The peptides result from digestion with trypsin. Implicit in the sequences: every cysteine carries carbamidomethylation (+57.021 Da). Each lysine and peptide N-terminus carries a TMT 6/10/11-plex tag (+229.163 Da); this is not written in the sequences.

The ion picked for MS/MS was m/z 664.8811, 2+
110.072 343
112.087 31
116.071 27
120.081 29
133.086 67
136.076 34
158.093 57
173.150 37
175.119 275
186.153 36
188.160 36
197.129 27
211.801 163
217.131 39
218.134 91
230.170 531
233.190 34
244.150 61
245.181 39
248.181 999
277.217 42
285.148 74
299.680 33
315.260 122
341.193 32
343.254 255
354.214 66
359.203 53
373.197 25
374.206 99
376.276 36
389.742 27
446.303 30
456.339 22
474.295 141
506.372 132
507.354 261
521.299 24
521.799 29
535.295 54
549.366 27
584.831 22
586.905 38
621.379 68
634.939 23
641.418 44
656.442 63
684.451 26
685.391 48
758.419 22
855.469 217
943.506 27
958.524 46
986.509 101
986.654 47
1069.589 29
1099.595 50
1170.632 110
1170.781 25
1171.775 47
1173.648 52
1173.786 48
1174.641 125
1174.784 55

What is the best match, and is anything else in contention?
LMPGGVSSPVR, secure

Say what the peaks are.
whole tag = 230.170, y1 = 175.119, b1 = 343.254, y9 = 855.469, b2 = 474.295, a1 = 315.260, y10 = 986.509, y3-17 = 354.214, y1-17 = 158.093, b5 = 685.391, b8 = 958.524, R-17 immonium = 112.087, a2 = 446.303, y8 = 758.419